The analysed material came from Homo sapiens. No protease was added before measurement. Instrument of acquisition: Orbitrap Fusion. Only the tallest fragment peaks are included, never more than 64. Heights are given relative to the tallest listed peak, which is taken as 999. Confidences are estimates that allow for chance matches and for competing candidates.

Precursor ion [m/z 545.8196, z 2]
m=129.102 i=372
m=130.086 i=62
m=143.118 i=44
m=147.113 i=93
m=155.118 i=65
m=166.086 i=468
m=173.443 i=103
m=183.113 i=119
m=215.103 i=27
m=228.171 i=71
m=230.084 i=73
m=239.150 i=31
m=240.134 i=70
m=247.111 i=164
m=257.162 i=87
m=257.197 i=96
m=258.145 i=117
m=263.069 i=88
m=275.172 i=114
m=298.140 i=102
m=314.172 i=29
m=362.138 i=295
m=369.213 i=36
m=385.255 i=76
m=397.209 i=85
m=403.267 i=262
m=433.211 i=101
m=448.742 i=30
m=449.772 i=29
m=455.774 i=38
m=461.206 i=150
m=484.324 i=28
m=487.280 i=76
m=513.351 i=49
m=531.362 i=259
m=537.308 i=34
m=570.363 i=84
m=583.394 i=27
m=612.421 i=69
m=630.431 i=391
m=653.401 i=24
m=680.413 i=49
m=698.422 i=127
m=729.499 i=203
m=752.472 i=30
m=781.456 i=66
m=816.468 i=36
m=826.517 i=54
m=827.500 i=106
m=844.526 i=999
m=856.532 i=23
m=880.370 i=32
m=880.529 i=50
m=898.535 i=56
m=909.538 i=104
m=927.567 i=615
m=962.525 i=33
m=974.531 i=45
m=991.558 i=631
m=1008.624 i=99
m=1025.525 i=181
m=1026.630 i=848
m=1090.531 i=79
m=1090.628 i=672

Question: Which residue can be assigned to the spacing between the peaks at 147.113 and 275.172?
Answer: The distance between the peaks is 128.059, which fits the residue mass of glutamine (Q), 128.059.

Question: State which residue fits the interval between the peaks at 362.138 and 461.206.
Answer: Gap of 99.068 observed, consistent with residue mass 99.068 for valine (V).

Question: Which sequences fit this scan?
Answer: VM[+15.9949]DVVKKQK
Confidence in the match: confident

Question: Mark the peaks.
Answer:
* 147.113 = y1+
* 275.172 = y2+
* 403.267 = y3+
* 531.362 = y4+
* 630.431 = y5+
* 729.499 = y6+
* 844.526 = y7+
* 991.558 = y8+
* 247.111 = b2+
* 362.138 = b3+
* 461.206 = b4+
* 816.468 = b7+
* 129.102 = y1-H2O+
* 130.086 = y1-NH3+
* 257.162 = y2-H2O+
* 258.145 = y2-NH3+
* 385.255 = y3-H2O+
* 513.351 = y4-H2O+
* 826.517 = y7-H2O+
* 827.500 = y7-NH3+
* 927.567 = y8-CH4SO+
* 974.531 = y8-NH3+
* 487.280 = y8-H2O++
* 183.113 = b2-CH4SO+
* 298.140 = b3-CH4SO+
* 397.209 = b4-CH4SO+
* 752.472 = b7-CH4SO+
* 880.529 = b8-CH4SO+
* 433.211 = a4+
* 537.308 = p-NH3++
* 1090.628 = p+
* 215.103 = int(DV)
* 228.171 = int(VK)
* 257.197 = int(KK)
* 263.069 = int(M[+15.9949]D)
* 314.172 = int(DVV)
* 484.324 = int(VKKQ)

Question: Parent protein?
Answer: FACT complex subunit SPT16 (SUPT16H, Q9Y5B9), residues 329 to 337.

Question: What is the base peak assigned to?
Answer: At m/z 844.526: y7+, corresponding to the last 7 residues (DVVKKQK), charge 1+.

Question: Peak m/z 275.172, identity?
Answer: Peak at m/z 275.172, assigned y2+: the last 2 residues (QK), charge 1+.

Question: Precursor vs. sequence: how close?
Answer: Calculated m/z: 545.8181; error: +2.8 ppm.